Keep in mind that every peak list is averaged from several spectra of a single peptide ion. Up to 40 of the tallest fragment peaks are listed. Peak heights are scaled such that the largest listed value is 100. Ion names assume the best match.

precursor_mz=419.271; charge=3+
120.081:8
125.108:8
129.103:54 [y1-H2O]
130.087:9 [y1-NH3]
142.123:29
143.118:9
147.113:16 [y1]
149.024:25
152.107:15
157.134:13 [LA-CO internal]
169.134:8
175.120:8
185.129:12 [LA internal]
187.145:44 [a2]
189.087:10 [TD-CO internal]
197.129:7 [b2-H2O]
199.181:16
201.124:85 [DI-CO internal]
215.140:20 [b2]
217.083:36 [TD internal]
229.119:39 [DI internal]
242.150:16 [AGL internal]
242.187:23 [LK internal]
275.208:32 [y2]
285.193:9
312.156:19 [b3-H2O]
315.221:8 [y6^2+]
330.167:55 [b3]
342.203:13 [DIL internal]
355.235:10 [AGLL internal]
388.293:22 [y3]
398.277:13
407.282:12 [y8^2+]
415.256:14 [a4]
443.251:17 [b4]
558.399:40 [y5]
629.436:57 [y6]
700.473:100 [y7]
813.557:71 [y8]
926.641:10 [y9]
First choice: LTDILAAGLLKK
Est. probability: 99%
Chemical formula: C58H106N14O16
Matched intensity: 85%
Bond coverage: 9 of 11

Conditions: The biological source of the sample is Escherichia coli. How were the ions fragmented? By HCD.